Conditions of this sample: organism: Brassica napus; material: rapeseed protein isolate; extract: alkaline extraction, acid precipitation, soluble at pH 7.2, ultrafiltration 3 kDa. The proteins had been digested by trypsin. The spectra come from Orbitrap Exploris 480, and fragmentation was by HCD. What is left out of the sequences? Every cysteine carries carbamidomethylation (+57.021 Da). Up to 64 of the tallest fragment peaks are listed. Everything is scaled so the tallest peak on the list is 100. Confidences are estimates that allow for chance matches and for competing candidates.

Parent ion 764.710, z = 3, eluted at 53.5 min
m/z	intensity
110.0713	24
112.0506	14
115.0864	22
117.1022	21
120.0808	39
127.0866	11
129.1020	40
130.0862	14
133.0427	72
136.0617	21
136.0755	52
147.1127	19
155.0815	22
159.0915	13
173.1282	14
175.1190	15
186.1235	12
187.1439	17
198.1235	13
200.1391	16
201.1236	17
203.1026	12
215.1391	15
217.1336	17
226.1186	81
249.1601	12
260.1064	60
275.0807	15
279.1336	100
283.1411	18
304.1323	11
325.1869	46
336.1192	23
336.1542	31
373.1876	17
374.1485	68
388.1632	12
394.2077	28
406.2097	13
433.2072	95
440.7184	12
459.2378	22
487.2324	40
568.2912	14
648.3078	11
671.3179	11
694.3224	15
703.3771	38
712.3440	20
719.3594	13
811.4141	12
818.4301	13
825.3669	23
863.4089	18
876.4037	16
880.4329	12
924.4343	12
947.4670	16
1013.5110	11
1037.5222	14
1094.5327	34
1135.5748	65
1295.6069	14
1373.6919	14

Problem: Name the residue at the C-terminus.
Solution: Tyrosine, Y.

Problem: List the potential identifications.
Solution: VCNIPQVSVCPFQKTTPGPY
Conf.: very strong

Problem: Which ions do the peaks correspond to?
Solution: 120.08 -> imm F; 133.04 -> imm C(cam); 136.08 -> imm Y; 260.11 -> b2+; 279.13 -> y2+; 325.19 -> int NIP; 336.15 -> y3+; 373.19 -> int PFQ; 374.15 -> b3+; 388.16 -> int CNI; 433.21 -> y4+; 459.24 -> a4+; 487.23 -> b4+; 568.29 -> y10++; 648.31 -> y11++; 671.32 -> int PQVSVC; 703.38 -> int PFQKTT; 712.34 -> b6+; 811.41 -> b7+; 880.43 -> b8-H2O+; 1135.57 -> y10+; 1295.61 -> y11+

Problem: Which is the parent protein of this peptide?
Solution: BnaC01g19310D protein (BnaC01g19310D, A0A078GVU3, Brassica napus), residues 160 to 179; number of other genes with the same peptide: 2.

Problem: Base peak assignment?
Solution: The peak at m/z 279.1336 is the ion y2+, which here means the last 2 residues (PY), charge 1+.

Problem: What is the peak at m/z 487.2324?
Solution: m/z 487.2324 is identified as b4+, representing the first 4 residues (VCNI), charge 1+.